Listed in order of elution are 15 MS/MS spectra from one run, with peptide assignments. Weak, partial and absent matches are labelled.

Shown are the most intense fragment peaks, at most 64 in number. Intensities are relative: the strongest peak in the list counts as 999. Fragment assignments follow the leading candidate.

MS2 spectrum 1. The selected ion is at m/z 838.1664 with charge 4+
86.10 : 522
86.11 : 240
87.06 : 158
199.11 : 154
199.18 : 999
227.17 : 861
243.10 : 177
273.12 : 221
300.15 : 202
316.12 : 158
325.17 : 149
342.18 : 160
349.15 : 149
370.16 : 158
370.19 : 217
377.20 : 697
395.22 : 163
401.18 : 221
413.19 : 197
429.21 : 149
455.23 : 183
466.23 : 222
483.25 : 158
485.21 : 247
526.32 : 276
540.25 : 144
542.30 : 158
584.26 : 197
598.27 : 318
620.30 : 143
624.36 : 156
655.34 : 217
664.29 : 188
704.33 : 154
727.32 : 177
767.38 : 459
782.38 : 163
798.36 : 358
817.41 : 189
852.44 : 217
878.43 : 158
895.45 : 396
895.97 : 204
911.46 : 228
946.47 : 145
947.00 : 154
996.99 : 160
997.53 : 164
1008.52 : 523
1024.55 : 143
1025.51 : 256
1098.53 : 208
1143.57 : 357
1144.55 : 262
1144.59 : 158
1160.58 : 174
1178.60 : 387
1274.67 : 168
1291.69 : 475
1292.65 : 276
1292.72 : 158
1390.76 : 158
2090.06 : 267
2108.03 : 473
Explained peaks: no assignments
Proposed peptides: none found
Neutral mass: 3348.636 Da

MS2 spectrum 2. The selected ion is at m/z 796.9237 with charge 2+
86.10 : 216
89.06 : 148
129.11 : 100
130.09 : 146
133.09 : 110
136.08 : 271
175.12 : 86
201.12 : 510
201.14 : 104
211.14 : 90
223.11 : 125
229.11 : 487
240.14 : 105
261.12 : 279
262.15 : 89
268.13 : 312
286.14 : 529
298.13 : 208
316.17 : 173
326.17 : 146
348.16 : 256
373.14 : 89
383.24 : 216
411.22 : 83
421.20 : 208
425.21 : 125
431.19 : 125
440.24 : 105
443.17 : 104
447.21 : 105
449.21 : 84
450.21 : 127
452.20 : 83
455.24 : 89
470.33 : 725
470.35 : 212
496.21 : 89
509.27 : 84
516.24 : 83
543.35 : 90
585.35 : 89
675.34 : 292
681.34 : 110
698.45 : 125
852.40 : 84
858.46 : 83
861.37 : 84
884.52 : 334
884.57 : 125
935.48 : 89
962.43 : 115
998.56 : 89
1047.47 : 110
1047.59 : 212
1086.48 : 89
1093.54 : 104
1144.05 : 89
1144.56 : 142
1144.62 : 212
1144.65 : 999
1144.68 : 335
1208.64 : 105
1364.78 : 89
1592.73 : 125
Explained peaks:
470.33,y4
698.45,y6 +ID
1047.59,y9 +YSV
1144.65,y10 +P
229.11,b2 +DL
286.14,b3 +G
449.21,b4 +Y
268.13,b3-H2O
431.19,b4-H2O
201.12,a2
421.20,a4
326.17,internal IDP
Proposed peptides:
#1 DLGYPYSVIDPLLK, probability 90%
Modifications: none; Precursor error: -10.6 ppm; Source protein: NH(3)-dependent NAD(+) synthetase (nadE, O25096); Neutral mass: 1591.833 Da; Order not shown by the fragments: D1-L2, Y6-V8, I9-D10, P11-K14

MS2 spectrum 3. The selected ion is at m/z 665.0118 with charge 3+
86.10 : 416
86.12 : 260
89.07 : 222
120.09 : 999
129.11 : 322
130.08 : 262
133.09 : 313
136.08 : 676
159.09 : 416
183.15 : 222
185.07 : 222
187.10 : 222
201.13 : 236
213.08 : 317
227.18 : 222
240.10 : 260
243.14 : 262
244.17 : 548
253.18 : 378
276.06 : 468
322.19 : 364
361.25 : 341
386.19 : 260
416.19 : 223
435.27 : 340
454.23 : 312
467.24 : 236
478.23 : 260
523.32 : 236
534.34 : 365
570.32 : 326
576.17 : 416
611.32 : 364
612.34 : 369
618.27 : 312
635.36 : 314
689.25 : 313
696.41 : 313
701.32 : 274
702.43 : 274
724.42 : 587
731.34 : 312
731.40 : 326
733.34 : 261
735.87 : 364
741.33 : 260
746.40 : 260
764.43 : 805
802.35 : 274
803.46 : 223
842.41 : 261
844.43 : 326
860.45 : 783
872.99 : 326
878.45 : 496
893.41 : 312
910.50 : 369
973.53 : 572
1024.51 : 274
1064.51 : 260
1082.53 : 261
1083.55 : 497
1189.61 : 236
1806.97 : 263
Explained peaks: no assignments
Proposed peptides: no reliable match
Neutral mass: 1992.014 Da

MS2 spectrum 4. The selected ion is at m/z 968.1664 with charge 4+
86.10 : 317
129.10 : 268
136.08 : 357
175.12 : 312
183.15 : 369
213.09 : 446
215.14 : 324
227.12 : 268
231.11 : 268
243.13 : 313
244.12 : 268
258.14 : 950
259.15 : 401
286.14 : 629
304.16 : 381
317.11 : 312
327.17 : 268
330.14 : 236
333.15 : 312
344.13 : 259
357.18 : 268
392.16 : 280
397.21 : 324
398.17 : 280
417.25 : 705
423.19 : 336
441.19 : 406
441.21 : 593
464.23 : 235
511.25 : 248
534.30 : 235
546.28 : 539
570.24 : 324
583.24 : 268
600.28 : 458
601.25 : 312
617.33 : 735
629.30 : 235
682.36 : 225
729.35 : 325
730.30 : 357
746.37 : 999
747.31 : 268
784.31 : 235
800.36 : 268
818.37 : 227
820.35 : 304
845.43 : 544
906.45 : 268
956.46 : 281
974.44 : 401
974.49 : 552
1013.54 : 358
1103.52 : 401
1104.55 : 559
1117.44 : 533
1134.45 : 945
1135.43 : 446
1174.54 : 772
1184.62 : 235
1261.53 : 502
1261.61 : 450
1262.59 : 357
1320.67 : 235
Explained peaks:
304.16,y2 +ER
417.25,y3 +I
546.28,y4 +E
617.33,y5 +A
746.37,y6 +E
845.43,y7 +V
974.49,y8 +E
1103.52,y9 +E
1174.54,y10 +A
1261.61,y11 +S
1261.53,b12
729.35,y6-NH3
956.46,y8-H2O
317.11,internal SDN
397.21,internal PLAD
136.08,Imm-Y
Proposed peptides:
#1 APTTENFSSDNPLADEPDLDYANMSAEEVEAEIER, probability 90%
Modifications: none; Precursor error: -9.8 ppm; Source protein: histidine kinase (B0X56_07005, A0ABD6QVG8); Neutral mass: 3868.636 Da; Order not shown by the fragments: A1-P12, L13-M24, E34-R35

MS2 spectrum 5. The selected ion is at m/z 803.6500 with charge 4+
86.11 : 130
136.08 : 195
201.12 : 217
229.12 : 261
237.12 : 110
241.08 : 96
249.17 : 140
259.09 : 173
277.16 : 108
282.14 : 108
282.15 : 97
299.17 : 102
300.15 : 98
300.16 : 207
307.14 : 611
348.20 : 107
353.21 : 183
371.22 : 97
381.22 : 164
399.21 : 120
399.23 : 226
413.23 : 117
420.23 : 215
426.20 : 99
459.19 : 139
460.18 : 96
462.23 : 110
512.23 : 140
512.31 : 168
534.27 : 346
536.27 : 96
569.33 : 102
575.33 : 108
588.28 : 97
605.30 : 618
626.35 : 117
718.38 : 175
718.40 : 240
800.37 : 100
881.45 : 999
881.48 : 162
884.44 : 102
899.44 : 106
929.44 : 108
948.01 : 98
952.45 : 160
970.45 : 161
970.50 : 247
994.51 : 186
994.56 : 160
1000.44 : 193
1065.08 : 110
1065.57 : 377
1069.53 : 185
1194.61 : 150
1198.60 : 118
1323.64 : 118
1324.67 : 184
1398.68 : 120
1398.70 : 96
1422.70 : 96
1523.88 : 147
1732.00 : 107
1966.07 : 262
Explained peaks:
1523.88,y13
1732.00,y15 +AH
948.01,y16++ +Y
1966.07,y17 +A
1065.08,y18++ +Y
229.12,b2 +LD
201.12,a2
136.08,Imm-Y
Proposed peptides:
#1 LDYTSSTSNNYAYAHAVETLLNLEIPRR, probability 60%
#2 anything else, probability 40%
Neutral mass: 3210.571 Da

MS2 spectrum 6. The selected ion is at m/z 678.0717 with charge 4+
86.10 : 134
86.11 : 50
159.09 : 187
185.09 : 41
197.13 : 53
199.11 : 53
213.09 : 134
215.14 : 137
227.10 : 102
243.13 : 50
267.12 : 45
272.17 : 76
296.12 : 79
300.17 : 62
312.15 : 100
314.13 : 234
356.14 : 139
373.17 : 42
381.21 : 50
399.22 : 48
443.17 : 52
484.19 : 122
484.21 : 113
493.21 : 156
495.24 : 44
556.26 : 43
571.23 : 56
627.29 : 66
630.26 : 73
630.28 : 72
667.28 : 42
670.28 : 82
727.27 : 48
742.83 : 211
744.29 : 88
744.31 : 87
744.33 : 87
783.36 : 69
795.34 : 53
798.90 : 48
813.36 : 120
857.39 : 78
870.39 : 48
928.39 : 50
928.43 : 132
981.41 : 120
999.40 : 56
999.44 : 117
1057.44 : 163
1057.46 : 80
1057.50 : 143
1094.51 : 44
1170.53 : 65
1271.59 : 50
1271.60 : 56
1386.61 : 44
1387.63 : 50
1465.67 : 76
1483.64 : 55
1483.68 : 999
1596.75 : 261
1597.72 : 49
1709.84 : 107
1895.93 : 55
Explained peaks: no assignments
Proposed peptides: no confident match
Neutral mass: 2708.258 Da

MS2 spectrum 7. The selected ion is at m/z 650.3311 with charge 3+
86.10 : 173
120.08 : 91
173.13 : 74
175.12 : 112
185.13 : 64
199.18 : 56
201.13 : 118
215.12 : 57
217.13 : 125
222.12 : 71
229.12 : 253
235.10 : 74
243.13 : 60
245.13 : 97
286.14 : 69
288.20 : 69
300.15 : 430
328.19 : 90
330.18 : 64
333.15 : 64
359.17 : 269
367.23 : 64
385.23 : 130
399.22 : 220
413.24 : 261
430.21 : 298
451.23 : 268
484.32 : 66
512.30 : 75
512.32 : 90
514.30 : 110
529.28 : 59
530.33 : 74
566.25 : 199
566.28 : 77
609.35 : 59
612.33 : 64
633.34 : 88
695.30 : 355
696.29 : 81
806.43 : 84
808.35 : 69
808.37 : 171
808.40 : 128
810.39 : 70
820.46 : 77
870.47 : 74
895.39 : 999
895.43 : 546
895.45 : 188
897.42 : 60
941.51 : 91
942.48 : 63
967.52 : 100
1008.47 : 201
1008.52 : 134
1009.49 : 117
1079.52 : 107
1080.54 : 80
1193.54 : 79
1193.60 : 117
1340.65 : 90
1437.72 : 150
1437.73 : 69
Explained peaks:
175.12,y1 +R
451.23,y3 +FE
566.25,y4 +D
695.30,y5 +E
808.37,y6 +L
895.43,y7 +S
1008.52,y8 +L
1079.52,y9 +A
1193.60,y10 +N
1340.65,y11 +F
1437.72,y12 +P
229.12,b2 +ID
300.15,b3 +A
413.24,b4 +I
512.30,b5 +V
609.35,b6 +P
870.47,b8 +FN
941.51,b9 +A
201.13,a2
484.32,a5
217.13,internal PF-CO
243.13,internal LE
245.13,internal PF
359.17,internal PFN
399.22,internal DAIV
430.21,internal PFNA
Proposed peptides:
#1 IDAIVPFNALSLEDFER, probability 99%
Modifications: none; Precursor error: -11.6 ppm; Neutral mass: 1947.971 Da; Order not shown by the fragments: I1-D2, F15-E16

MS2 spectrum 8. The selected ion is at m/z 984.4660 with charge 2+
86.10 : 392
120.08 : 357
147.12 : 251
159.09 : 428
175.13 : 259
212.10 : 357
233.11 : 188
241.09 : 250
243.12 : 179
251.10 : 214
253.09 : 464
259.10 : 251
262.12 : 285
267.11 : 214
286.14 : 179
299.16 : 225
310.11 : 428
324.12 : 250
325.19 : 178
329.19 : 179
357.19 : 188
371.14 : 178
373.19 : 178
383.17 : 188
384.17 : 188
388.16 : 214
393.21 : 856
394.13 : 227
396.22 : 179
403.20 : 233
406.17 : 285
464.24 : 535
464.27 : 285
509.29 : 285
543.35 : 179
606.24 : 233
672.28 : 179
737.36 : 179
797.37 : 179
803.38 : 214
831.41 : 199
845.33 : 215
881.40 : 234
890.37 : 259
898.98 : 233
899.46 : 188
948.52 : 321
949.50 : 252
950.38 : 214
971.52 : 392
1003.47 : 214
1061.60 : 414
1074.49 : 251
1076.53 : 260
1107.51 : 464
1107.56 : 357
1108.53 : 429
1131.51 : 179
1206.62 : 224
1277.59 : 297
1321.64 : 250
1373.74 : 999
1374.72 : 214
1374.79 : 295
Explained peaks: no assignments
Proposed peptides: not identified
Neutral mass: 1966.917 Da

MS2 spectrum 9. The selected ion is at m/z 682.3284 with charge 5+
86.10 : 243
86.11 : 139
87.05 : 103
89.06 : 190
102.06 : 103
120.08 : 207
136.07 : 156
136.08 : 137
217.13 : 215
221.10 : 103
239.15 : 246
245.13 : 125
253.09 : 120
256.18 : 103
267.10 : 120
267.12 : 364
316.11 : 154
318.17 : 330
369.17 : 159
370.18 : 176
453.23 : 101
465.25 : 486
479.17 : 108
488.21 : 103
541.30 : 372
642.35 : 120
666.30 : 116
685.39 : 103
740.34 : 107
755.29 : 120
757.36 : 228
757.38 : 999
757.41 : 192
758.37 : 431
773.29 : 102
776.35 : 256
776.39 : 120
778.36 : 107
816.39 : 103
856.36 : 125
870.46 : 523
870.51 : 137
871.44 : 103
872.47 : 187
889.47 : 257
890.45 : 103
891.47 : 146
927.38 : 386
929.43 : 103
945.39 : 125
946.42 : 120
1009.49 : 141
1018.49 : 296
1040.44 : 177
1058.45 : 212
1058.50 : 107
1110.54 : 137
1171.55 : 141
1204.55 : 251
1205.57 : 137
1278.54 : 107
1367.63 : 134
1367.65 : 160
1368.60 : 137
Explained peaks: no assignments
Proposed peptides: no reliable match
Neutral mass: 3406.606 Da

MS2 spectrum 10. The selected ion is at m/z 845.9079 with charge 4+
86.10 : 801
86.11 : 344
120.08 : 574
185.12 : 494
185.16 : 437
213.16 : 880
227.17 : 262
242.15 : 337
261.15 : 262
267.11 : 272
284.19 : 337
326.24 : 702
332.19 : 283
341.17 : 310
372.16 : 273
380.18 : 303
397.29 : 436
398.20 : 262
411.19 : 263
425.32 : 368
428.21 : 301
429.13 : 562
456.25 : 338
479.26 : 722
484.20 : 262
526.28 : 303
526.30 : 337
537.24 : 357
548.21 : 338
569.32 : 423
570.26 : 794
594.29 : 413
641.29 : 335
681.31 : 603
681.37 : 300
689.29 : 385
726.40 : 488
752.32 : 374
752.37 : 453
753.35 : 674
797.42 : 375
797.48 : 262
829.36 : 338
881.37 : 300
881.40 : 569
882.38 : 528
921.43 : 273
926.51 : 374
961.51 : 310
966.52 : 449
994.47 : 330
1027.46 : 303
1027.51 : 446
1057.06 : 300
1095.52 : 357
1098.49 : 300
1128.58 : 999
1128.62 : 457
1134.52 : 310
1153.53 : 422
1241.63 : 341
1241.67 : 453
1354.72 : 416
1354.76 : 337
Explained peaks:
261.15,y2 +NK
332.19,y3 +A
479.26,y4 +F
594.29,y5 +D
681.31,y6 +S
213.16,b2 +VI
326.24,b3 +L
425.32,b4 +V
921.43,y16-NH3++
185.16,a2
398.20,internal PTAGA
86.10,Imm-L/I
120.08,Imm-F
Proposed peptides:
#1 VILVAPTAGAGDLQTDWEDFLGTLESSDFANK, probability 90%
Modifications: none; Precursor error: -12.9 ppm; Neutral mass: 3379.602 Da; Order not shown by the fragments: V1-I2, A5-S26, N31-K32

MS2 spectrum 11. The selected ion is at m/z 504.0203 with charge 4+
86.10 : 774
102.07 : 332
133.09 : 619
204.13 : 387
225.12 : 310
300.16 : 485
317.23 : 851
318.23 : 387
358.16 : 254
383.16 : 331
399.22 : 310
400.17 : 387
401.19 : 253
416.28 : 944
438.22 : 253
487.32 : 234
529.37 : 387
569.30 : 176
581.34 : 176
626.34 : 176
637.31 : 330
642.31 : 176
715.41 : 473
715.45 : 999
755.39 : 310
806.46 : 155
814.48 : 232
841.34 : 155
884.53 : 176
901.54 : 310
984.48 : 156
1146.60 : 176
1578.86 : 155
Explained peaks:
416.28,y4
529.37,y5 +L
715.45,y7 +GE
901.54,y9 +SV
626.34,b6
755.39,b7 +E
383.16,b4-NH3
358.16,internal ELD
399.22,internal DGIL
86.10,Imm-L/I
Proposed peptides:
#1 INDGILELDESVGELVLGK, probability 90%
Modifications: none; Precursor error: -7.8 ppm; Source protein: Phenylalanine--tRNA ligase beta subunit (pheT, P56145); Neutral mass: 2012.052 Da; Order not shown by the fragments: I1-L6, L8-E10, S11-V12, G13-E14, V16-K19

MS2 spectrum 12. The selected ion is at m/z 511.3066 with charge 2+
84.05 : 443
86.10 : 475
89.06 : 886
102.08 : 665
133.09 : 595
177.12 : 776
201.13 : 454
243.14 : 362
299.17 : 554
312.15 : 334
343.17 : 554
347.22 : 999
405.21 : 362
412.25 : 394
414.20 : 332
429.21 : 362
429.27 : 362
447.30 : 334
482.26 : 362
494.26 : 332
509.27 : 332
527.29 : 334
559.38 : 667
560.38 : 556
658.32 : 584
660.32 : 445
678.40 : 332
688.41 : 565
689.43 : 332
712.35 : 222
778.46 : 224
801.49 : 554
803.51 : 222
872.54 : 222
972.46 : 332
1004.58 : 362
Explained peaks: no assignments
Proposed peptides: no reliable match
Neutral mass: 1020.599 Da

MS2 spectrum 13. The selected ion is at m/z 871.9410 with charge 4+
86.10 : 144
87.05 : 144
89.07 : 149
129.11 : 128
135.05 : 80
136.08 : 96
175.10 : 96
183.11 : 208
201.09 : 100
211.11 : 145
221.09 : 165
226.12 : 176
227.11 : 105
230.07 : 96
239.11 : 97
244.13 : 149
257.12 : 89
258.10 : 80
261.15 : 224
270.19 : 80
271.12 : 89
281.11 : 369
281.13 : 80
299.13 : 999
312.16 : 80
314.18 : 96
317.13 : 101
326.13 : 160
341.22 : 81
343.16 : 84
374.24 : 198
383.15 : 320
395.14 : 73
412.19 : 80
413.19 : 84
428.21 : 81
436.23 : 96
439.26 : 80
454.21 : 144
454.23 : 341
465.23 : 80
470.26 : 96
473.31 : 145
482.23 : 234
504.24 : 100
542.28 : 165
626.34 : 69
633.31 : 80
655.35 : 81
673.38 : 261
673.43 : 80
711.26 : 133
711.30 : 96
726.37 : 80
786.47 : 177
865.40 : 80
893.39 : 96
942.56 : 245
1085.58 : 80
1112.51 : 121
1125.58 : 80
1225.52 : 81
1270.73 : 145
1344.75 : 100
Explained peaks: no assignments
Proposed peptides: not identified
Neutral mass: 3483.735 Da

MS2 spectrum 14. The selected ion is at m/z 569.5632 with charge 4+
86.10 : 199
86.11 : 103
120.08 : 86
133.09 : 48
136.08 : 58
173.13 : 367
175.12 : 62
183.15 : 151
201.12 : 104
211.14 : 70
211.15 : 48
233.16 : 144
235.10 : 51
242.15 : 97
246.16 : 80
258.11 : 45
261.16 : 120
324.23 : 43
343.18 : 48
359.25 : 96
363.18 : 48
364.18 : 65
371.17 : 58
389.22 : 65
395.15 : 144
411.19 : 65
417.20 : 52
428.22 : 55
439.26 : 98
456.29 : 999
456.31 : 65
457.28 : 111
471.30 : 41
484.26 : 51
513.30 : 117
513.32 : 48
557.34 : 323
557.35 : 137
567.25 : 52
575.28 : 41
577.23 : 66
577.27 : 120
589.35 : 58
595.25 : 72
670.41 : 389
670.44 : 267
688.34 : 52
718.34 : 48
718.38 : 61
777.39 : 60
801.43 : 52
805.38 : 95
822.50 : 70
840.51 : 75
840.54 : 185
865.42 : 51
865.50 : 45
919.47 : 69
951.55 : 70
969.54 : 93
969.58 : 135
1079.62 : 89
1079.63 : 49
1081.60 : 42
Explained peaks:
175.12,y1 +R
246.16,y2 +A
359.25,y3 +I
456.29,y4 +P
557.34,y5 +T
670.41,y6 +L
840.54,y8 +GI
969.58,y9 +E
201.12,b2 +SI
364.18,b3 +Y
595.25,b5 +AC[Carbamidomethyl]
805.38,b7 +PI
439.26,y4-NH3
822.50,y8-H2O
951.55,y9-H2O
1079.62,y10-H2O
577.23,b5-H2O
173.13,a2
777.39,a7
233.16,internal LF-CO
235.10,internal YA
242.15,internal LQ
258.11,internal QE
261.16,internal LF
371.17,internal C[Carbamidomethyl]PI
120.08,Imm-F
136.08,Imm-Y
Proposed peptides:
#1 SIYAC[Carbamidomethyl]PILFLQEGILTPIAR, probability 99%
Modifications: carbamidomethylation on C5; Precursor error: -9.2 ppm; Source protein: CTP synthase (pyrG, O25116); Neutral mass: 2274.224 Da; Order not shown by the fragments: S1-I2, A4-C5, P6-I7, L8-Q11, G13-I14

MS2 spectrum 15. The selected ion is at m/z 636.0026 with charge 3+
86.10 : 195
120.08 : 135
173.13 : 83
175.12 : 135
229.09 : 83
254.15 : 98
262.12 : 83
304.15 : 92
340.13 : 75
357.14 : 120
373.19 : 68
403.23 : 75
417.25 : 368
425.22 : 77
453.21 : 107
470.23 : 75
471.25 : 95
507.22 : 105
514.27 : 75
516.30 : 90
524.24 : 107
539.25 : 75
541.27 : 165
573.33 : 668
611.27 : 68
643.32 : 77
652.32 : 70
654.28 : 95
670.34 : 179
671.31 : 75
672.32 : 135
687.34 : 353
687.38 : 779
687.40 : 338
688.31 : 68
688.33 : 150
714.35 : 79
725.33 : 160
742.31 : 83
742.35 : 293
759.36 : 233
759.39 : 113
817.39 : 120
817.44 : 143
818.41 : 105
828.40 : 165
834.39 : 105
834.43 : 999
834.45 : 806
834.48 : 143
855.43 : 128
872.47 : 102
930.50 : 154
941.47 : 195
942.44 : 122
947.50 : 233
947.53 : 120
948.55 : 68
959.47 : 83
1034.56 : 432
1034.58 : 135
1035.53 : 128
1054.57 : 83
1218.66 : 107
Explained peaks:
175.12,y1 +R
417.25,y3 +LE
573.33,y5 +GV
687.38,y6 +N
834.45,y7 +F
947.53,y8 +L
1034.56,y9 +S
1218.66,y11 +AL
229.09,b2 +NN
470.23,b4 +QL
541.27,b5 +A
759.39,b7 +FA
872.47,b8 +L
817.44,y7-NH3
930.50,y8-NH3
340.13,b3-NH3
453.21,b4-NH3
524.24,b5-NH3
670.34,b6-H2O
671.31,b6-NH3
742.35,b7-NH3
855.43,b8-NH3
941.47,b9-H2O
1054.57,b10-H2O
262.12,internal FN
403.23,internal LAFA
120.08,Imm-F
Proposed peptides:
#1 NNQLAFALSLFNGVLER, probability 99%
Modifications: none; Precursor error: -13.0 ppm; Neutral mass: 1904.986 Da; Order not shown by the fragments: Q3-L4, G13-V14, L15-E16

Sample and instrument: Recorded for this sample: organism: Helicobacter pylori. The digesting enzyme was trypsin.